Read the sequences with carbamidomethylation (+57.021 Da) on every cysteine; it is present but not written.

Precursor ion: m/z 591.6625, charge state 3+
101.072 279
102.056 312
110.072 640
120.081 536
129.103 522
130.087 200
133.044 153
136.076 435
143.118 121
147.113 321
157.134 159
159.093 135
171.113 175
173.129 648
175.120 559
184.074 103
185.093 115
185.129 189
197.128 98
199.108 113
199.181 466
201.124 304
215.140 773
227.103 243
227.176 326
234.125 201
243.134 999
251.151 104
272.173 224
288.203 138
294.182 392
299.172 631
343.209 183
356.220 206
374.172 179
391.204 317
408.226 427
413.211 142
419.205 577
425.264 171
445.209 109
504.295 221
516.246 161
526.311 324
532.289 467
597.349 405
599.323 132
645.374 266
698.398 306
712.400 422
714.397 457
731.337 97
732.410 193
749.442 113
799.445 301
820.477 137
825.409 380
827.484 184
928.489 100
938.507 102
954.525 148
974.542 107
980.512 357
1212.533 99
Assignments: y1 +R 175.120 | y2 +L 288.203 | y3 +H 425.264 | y4 +T 526.311 | y5 +A 597.349 | y6 +T 698.398 | y7 +T 799.445 | y8 +E 928.489 | b4 419.205 | b5 +I 532.289 | b6 +I 645.374 | b7 +S 732.410 | b9 +LE 974.542 | b7-18 714.397 | b8-18 827.484 | a5 504.295 | Q immonium 101.072 | E immonium 102.056 | H immonium 110.072
Peptide: (pyro)-QGIHIISLETTATHLR (confident, 99%)
Mods: cyclisation to pyroglutamate on the N-terminus; Chemical formula: C78H129N23O24; Calculated monoisotopic mass: 1771.9581 Da; Mass error: +4.3 ppm; Intensity explained: 33%; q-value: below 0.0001; Protein: Small ribosomal subunit protein uS2m (mrp4, V5ILE0); Residues: 190-205; Protein's organism: Neurospora crassa; Observed mass: 1771.966 Da; Order not shown by the fragments: Q1-H4

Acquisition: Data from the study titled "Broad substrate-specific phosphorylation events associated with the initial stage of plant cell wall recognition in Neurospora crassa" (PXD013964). The sample material stems from Neurospora crassa. Sample conditions: strain: FGSC 2489; genotype: wild type; medium: Vogel's salts, pre-grown on 2% sucrose; treatment: cellobiose; dose: 0.5%; time: 2 minute. enzyme=trypsin. Instrument: Q Exactive.